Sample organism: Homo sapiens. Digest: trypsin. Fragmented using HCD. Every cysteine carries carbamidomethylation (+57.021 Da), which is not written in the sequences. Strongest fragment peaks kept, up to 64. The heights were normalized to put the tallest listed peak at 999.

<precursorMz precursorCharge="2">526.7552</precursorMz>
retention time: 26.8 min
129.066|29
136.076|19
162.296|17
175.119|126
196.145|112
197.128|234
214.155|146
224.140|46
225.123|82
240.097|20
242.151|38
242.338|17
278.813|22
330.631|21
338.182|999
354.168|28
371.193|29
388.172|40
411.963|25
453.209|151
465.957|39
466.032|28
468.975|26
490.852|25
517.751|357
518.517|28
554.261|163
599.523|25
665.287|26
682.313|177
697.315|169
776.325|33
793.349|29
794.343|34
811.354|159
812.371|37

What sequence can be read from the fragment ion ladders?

Precursor at m/z 526.7552 and 2+, hence neutral mass 1051.496 Da.

Reading the y ions from the C-terminus, with water plus a proton (19.018) as the start:
y1 175.119: +156.101 = R
y2 338.182: +163.063 = Y
y3 453.209: +115.027 = a gap consistent with D
y4 554.261: +101.052 = T
y5 682.313: +128.052 = Q
y6 811.354: +129.041 = E
Mass difference, last y ion to MH+: 241.15 = tentatively L/I + Q, order unknown

The b ladder begins at 1.007 (a proton) and is read from the N-terminus:
b2 242.151: +241.144 = tentatively L/I + Q, order unknown
b3 371.193: +129.042 = E

Combined: <gap 241.144>EQT<gap 115.027>YR. These steps give only the mass of each gap.

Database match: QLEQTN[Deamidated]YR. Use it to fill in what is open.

The gap of 241.144 is QL, calculated 241.143.
The gap of 115.027 is N[Deamidated], calculated 115.027.
Total: 1051.493 Da calculated, 1051.496 Da from the precursor.

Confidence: 99%
Ions assigned: 338.182 is y2, 517.751 is precursor-H2O++, 682.313 is y5, 697.315 is b6-H2O, 554.261 is y4, 811.354 is y6, 453.209 is y3, 214.155 is a2, 175.119 is y1, 225.123 is b2-NH3, 224.140 is b2-H2O, 242.151 is b2, 794.343 is y6-NH3, 371.193 is b3, 793.349 is y6-H2O, 354.168 is b3-NH3, 665.287 is y5-NH3, 136.076 is imm Y